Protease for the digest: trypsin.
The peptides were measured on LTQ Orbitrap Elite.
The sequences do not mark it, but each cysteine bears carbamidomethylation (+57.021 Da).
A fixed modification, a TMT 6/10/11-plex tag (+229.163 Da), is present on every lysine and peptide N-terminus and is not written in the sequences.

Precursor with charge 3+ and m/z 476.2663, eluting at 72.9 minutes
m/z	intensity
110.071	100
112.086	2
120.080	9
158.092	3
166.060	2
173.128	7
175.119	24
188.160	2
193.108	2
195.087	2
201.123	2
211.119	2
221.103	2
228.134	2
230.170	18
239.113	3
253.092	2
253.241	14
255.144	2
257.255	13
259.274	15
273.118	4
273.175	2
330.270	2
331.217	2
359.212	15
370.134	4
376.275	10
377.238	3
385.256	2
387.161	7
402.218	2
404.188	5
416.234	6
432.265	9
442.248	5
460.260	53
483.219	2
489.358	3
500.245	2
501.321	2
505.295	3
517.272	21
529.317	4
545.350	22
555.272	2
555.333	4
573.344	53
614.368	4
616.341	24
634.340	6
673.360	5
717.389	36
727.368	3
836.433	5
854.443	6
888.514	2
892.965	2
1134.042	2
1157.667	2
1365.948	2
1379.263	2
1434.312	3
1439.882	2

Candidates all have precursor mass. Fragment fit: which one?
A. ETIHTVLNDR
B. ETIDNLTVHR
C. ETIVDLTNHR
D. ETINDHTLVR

The answer is ETIHTVLNDR, option A. Series b and y, matched ions: 9 for A, 5 for B, 5 for C and 5 for D.

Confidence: high, 99%
Peak assignments: 110.071 immonium H | 112.086 immonium R-NH3 | 158.092 y1-NH3 | 173.128 internal-TV-CO | 175.119 y1 | 201.123 internal-TV | 211.119 internal-HT-CO | 221.103 internal-HT-H2O | 228.134 internal-LN | 230.170 cleaved tag | 239.113 internal-HT | 273.118 y2-NH3 | 331.217 a1 | 359.212 b1 | 387.161 y3-NH3 | 404.188 y3 | 432.265 a2 | 442.248 b2-H2O | 460.260 b2 | 500.245 y4-NH3 | 517.272 y4 | 545.350 a3 | 555.333 b3-H2O | 573.344 b3 | 616.341 y5 | 717.389 y6 | 836.433 y7-H2O | 854.443 y7